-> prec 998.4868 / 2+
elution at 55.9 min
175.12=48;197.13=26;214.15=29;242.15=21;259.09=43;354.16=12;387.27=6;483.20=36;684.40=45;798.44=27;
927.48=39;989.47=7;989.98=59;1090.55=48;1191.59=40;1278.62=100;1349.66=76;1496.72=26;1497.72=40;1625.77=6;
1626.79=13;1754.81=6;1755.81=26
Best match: QIEEFASTYENPAEVIR, probability 0.99
Elemental formula: C88H134N22O31 | Calculated monoisotopic mass: 1994.9585 Da | Error: +0.3 ppm | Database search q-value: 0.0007 | Precursor neutral mass: 1994.959 Da
Fragment matches: y(11) = 1278.62, y(12) = 1349.66, p-NH3^2+ = 989.98, y(1) = 175.12, y(9) = 1090.55, y(6) = 684.40, EE internal = 259.09, y(10) = 1191.59, y(13) iso1 = 1497.72, y(8) = 927.48, b(4)-NH3 = 483.20, a(2) = 214.15, y(7) = 798.44, y(13) = 1496.72, b(2) = 242.15, b(3)-NH3 = 354.16, p-H2O^2+ = 989.47, y(3) = 387.27, y(15) = 1754.81, y(14) = 1625.77

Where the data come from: Cleaved with trypsin. Data were collected on Q Exactive.